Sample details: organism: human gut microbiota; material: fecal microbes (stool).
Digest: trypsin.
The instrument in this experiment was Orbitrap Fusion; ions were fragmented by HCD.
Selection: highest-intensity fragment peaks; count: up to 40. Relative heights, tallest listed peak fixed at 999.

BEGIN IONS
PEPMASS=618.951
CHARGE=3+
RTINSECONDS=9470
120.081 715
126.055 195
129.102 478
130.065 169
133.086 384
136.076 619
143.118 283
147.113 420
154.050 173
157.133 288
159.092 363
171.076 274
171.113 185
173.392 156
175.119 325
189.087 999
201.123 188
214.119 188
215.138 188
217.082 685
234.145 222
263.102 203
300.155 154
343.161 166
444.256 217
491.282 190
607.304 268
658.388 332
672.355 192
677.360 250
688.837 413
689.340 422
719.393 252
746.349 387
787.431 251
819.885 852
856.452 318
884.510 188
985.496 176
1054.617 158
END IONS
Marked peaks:
ion	m/z
y1	147.113
y2	234.145
y7	719.393
y8	856.452
y9	985.496
y11^2	607.304
y12^2	688.837
y13^2	746.349
y14^2	819.885
b2	217.082
y1-H2O	129.102
a2	189.087
internal VA-CO	143.118
internal VA	171.113
internal SL	201.123
internal FD	263.102
Imm-F	120.081
Imm-Y	136.076
y12^2 M+1	689.340
Best hit: SEFDYDLEHVADSLSK 99%
PTMs: none; Formula: C81H119N19O31; Theoretical neutral mass: 1853.8319 Da; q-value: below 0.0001